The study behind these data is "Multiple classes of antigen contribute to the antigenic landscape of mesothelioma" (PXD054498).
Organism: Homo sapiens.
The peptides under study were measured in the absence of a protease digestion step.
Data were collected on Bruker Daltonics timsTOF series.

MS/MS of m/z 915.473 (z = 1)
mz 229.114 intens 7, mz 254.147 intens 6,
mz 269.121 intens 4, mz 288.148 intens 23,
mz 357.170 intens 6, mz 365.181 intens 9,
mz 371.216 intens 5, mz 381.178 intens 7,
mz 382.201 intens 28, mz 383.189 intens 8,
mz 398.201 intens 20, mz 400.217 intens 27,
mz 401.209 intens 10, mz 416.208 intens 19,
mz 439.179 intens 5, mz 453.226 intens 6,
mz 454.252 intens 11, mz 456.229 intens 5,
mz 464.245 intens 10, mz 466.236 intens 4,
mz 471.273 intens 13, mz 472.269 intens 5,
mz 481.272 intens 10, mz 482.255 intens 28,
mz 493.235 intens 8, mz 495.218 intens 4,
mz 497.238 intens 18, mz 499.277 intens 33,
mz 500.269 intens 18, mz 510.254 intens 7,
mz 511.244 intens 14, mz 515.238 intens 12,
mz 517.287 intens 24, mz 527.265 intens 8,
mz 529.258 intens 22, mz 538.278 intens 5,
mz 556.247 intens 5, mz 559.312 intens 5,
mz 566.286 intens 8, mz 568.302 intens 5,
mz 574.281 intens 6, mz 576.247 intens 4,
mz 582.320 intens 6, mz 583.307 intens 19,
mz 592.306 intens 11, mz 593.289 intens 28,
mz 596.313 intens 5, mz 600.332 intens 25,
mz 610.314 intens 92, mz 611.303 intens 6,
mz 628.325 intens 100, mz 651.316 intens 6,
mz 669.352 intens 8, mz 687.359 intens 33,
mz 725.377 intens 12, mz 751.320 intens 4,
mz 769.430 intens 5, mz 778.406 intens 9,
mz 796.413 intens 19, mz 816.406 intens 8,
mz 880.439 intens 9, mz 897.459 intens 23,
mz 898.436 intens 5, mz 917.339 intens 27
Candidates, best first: {"VELGTQPAT": "almost certain"}
Mods: none
Chemical formula: C39H66N10O15
Calculated mass: 914.4709 Da
Bonds covered: 7 of 8
From protein: Apolipoprotein A-II (APOA2, P02652)
Location: 91-99
Species: Homo sapiens
Order not shown by the fragments: G4-T5
Matched peaks:
mz 229.114 intens 7 "b2", mz 254.147 intens 6 "?",
mz 269.121 intens 4 "?", mz 288.148 intens 23 "y3",
mz 357.170 intens 6 "?", mz 365.181 intens 9 "?",
mz 371.216 intens 5 "?", mz 381.178 intens 7 "?",
mz 382.201 intens 28 "?", mz 383.189 intens 8 "?",
mz 398.201 intens 20 "y4-H2O", mz 400.217 intens 27 "int(LGTQ)",
mz 401.209 intens 10 "?", mz 416.208 intens 19 "y4",
mz 439.179 intens 5 "?", mz 453.226 intens 6 "?",
mz 454.252 intens 11 "?", mz 456.229 intens 5 "?",
mz 464.245 intens 10 "?", mz 466.236 intens 4 "?",
mz 471.273 intens 13 "?", mz 472.269 intens 5 "a5",
mz 481.272 intens 10 "?", mz 482.255 intens 28 "b5-H2O",
mz 493.235 intens 8 "?", mz 495.218 intens 4 "?",
mz 497.238 intens 18 "?", mz 499.277 intens 33 "?",
mz 500.269 intens 18 "b5", mz 510.254 intens 7 "?",
mz 511.244 intens 14 "?", mz 515.238 intens 12 "?",
mz 517.287 intens 24 "?", mz 527.265 intens 8 "?",
mz 529.258 intens 22 "?", mz 538.278 intens 5 "?",
mz 556.247 intens 5 "?", mz 559.312 intens 5 "?",
mz 566.286 intens 8 "?", mz 568.302 intens 5 "?",
mz 574.281 intens 6 "y6", mz 576.247 intens 4 "?",
mz 582.320 intens 6 "?", mz 583.307 intens 19 "?",
mz 592.306 intens 11 "?", mz 593.289 intens 28 "?",
mz 596.313 intens 5 "?", mz 600.332 intens 25 "a6",
mz 610.314 intens 92 "b6-H2O", mz 611.303 intens 6 "b6-NH3",
mz 628.325 intens 100 "b6", mz 651.316 intens 6 "?",
mz 669.352 intens 8 "y7-H2O", mz 687.359 intens 33 "y7",
mz 725.377 intens 12 "b7", mz 751.320 intens 4 "?",
mz 769.430 intens 5 "?", mz 778.406 intens 9 "b8-H2O",
mz 796.413 intens 19 "b8", mz 816.406 intens 8 "y8",
mz 880.439 intens 9 "?", mz 897.459 intens 23 "prec-H2O",
mz 898.436 intens 5 "prec-NH3", mz 917.339 intens 27 "?"